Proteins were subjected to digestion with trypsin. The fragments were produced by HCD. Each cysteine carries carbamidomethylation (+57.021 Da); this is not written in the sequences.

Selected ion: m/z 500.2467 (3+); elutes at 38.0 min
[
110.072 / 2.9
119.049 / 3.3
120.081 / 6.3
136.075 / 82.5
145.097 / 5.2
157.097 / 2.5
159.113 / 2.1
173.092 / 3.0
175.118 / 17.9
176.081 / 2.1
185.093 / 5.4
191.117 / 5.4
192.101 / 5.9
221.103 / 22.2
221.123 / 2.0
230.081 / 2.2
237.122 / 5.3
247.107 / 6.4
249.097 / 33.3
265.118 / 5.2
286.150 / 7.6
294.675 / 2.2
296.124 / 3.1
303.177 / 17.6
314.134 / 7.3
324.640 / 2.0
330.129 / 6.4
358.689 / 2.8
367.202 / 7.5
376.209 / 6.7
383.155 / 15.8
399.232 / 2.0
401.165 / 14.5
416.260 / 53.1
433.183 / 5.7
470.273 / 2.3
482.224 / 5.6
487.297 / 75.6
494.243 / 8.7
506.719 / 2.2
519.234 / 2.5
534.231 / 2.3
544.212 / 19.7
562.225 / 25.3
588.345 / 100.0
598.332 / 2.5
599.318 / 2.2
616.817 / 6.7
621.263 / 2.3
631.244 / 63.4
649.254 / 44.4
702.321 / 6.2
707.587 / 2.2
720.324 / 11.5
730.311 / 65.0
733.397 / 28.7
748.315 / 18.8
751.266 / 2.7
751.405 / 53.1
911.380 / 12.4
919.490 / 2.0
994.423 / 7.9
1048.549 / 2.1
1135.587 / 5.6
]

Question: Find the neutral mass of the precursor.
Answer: The expression (m/z − 1.00728) × 3 evaluates to 1497.718 Da.

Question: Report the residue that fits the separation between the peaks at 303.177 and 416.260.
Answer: The spacing of 113.083 matches leucine or isoleucine (L/I), whose residue mass is 113.084.

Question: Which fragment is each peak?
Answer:
m/z 175.118: y1 +R
m/z 303.177: y2 +Q
m/z 416.260: y3 +L
m/z 487.297: y4 +A
m/z 588.345: y5 +T
m/z 294.675: y5²⁺
m/z 751.405: y6 +Y
m/z 376.209: y6²⁺
m/z 249.097: b2 +(-17.03)-QH
m/z 433.183: b4 +PS
m/z 562.225: b5 +E
m/z 649.254: b6 +S
m/z 748.315: b7 +V
m/z 911.380: b8 +Y
m/z 506.719: b9²⁺ +T
m/z 286.150: y2-NH3
m/z 399.232: y3-NH3
m/z 470.273: y4-NH3
m/z 733.397: y6-H2O
m/z 367.202: y6-H2O²⁺
m/z 919.490: y8-H2O
m/z 1048.549: y9-H2O
m/z 616.817: y11-H2O²⁺
m/z 544.212: b5-H2O
m/z 631.244: b6-H2O
m/z 730.311: b7-H2O
m/z 994.423: b9-H2O
m/z 221.103: a2
m/z 534.231: a5
m/z 621.263: a6
m/z 720.324: a7
m/z 494.243: parent-H2O³⁺
m/z 145.097: int. TA-CO
m/z 157.097: int. PS-CO
m/z 173.092: int. TA
m/z 185.093: int. PS
m/z 237.122: int. YT-CO
m/z 247.107: int. YT-H2O
m/z 265.118: int. YT
m/z 296.124: int. PSE-H2O
m/z 314.134: int. PSE
m/z 401.165: int. PSES
m/z 110.072: Imm-H
m/z 136.075: Imm-Y

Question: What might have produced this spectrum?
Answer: (-17.03)-QHPSESVYTALQR 99%

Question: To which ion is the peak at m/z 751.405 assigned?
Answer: It is y6 at m/z 751.405: the last 6 residues (YTALQR), charge 1+.

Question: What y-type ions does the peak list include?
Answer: y1, y2, y3, y4, y5 and y6.

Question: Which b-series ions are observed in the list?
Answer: b2, b4, b5, b6, b7, b8 and b9.

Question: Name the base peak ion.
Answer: The peak at m/z 588.345 belongs to y5, i.e. the last 5 residues (TALQR), charge 1+.